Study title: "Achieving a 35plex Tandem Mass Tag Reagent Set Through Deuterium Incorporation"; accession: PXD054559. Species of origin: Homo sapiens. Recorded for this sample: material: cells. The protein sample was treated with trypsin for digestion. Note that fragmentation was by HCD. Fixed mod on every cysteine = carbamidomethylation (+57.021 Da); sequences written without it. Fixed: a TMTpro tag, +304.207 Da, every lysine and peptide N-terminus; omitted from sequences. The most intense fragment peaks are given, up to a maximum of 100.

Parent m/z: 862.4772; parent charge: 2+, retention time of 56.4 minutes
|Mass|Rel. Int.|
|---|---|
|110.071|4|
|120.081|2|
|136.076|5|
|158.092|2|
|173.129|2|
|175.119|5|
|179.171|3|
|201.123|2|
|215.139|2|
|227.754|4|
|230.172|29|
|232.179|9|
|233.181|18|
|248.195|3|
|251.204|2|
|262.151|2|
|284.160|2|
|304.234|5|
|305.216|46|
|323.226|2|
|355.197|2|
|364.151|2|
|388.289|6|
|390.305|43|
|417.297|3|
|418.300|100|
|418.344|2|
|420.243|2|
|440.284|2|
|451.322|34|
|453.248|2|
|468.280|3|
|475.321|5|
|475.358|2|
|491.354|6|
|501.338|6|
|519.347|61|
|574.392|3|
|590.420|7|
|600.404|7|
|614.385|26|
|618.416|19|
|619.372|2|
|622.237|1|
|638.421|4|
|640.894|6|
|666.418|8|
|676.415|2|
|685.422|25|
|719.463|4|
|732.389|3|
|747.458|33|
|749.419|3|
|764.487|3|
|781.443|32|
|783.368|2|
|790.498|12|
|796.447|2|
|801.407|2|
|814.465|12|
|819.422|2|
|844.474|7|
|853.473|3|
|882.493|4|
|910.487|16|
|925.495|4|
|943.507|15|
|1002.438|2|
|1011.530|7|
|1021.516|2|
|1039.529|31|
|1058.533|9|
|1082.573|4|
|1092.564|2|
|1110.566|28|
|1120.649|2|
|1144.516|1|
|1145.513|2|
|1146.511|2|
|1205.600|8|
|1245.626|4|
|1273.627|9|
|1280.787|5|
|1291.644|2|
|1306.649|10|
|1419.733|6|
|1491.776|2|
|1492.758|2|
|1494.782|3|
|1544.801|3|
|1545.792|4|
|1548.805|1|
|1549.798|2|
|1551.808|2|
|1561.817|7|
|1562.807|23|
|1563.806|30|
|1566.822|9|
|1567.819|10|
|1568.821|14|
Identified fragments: 451.322 -> y1 +K; 614.385 -> y2 +Y; 685.422 -> y3 +A; 814.465 -> y4 +E; 943.507 -> y5 +E; 1058.533 -> y6 +D; 1205.600 -> y7 +F; 1306.649 -> y8 +T; 418.300 -> b1 +L; 519.347 -> b2 +T; 666.418 -> b3 +F; 781.443 -> b4 +D; 910.487 -> b5 +E; 1039.529 -> b6 +E; 1110.566 -> b7 +A; 1273.627 -> b8 +Y; 796.447 -> y4-H2O; 925.495 -> y5-H2O; 501.338 -> b2-H2O; 1021.516 -> b6-H2O; 1092.564 -> b7-H2O; 390.305 -> a1; 491.354 -> a2; 638.421 -> a3; 882.493 -> a5; 1011.530 -> a6; 1082.573 -> a7; 853.473 -> parent-H2O²⁺; 364.151 -> int(TFD); 120.081 -> Imm-F; 136.076 -> Imm-Y; 305.216 -> cleaved tag
Best candidate: LTFDEEAYK (confidence 99%)
Mods: only the fixed ones; Chemical formula: C67[13C]14H124N12[15N]4O24; Monoisotopic mass: 1722.9325 Da; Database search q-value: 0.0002; Taxon: Homo sapiens; Observed mass: 1722.940 Da